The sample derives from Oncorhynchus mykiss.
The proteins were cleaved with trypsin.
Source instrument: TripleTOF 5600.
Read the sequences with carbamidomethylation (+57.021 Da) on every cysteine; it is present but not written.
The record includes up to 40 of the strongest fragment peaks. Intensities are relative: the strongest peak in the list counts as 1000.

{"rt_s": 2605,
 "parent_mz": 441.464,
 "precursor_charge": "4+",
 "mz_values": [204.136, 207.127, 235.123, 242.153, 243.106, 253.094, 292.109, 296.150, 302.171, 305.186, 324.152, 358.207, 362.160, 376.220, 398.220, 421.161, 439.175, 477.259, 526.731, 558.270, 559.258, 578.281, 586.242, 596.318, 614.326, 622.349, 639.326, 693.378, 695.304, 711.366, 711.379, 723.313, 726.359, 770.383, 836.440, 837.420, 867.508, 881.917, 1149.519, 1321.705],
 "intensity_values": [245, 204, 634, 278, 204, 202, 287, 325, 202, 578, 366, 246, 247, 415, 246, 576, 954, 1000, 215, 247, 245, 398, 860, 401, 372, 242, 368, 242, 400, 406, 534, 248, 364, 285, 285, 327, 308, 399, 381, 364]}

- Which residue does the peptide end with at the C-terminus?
  That is lysine (K).

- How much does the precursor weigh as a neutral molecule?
  By the relation M = (m/z − 1.00728) × 4, M is 1761.827 Da.

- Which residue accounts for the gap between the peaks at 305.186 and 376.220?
  Between the peaks lies a gap of 71.034, matching alanine (A), for which the residue mass is 71.037.

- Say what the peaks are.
    204.136 y2 +GK
  305.186 y3 +T
  376.220 y4 +A
  477.259 y5 +T
  614.326 y6 +H
  711.379 y7 +P
  324.152 b2 +HW
  439.175 b3 +D
  586.242 b4 +F
  723.313 b5 +H
  362.160 b5^2
  526.731 b8^2 +LSE
  1149.519 b9 +P
  358.207 y4-18
  596.318 y6-18
  693.378 y7-18
  421.161 b3-18
  296.150 a2
  398.220 internal-FHL

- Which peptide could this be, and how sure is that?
  HWDFHLSEPHTATGK
Match confidence: 0.99

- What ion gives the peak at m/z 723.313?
  The signal at m/z 723.313 is annotated b5: the first 5 residues (HWDFH), charge 1+.